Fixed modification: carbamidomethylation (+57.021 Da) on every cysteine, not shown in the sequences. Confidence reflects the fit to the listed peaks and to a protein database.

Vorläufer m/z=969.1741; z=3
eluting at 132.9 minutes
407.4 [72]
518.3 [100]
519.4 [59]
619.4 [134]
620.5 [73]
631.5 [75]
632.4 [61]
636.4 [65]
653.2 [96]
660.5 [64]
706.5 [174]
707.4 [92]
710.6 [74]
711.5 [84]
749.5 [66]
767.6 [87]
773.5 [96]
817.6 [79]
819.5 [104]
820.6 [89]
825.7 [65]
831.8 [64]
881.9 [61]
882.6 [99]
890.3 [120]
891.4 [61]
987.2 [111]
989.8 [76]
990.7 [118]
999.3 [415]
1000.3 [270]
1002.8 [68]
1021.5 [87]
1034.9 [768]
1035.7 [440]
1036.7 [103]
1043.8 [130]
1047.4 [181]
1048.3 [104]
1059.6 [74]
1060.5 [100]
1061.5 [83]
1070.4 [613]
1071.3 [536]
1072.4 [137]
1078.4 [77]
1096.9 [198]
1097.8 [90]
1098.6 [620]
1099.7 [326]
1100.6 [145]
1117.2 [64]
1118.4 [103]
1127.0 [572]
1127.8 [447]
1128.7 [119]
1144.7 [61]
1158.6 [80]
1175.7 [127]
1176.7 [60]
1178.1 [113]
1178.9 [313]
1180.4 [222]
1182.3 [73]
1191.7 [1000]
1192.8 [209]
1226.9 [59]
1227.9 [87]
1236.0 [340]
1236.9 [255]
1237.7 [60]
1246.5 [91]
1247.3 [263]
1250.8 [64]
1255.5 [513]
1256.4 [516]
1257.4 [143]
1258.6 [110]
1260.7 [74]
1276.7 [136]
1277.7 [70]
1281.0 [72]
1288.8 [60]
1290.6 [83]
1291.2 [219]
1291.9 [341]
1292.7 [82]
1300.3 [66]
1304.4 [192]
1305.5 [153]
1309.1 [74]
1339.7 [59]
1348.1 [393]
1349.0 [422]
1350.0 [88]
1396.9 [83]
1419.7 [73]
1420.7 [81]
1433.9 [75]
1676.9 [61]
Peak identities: y3 +FIK at 407.4; y5 +PD at 619.4; y6 +S at 706.5; y7 +L at 819.5; y8 +A at 890.3; y9 +M at 1021.5; y12 +RNE at 1420.7; y13++ +L at 767.6; y15++ +TQ[Deamidated] at 882.6; y19++ at 1070.4; y20++ +L at 1127.0; y21++ +E at 1191.7; y22++ +Q at 1255.5; y23++ +A at 1291.2; y24++ +N at 1348.1; y25++ +P at 1396.9; b6 at 653.2; y17-H2O++ at 990.7; b6-NH3 at 636.4; b7-NH3 at 749.5; y6 isotope at 707.4
Proposed peptides:
#1 LPNAQELAAFSTQ[Deamidated]LRNEMALSPDFIK | 0.50
#2 LPNAQELAAFSTQLRN[Deamidated]EMALSPDFIK | 0.35
Localization is not certain.
Taxon: Bdellovibrio bacteriovorus
Measured neutral mass: 2904.500 Da

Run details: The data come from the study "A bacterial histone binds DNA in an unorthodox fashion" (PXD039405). Protease used: trypsin. Tandem mass spectra were obtained by CID. Expect fragment mass errors of up to 0.5 m/z.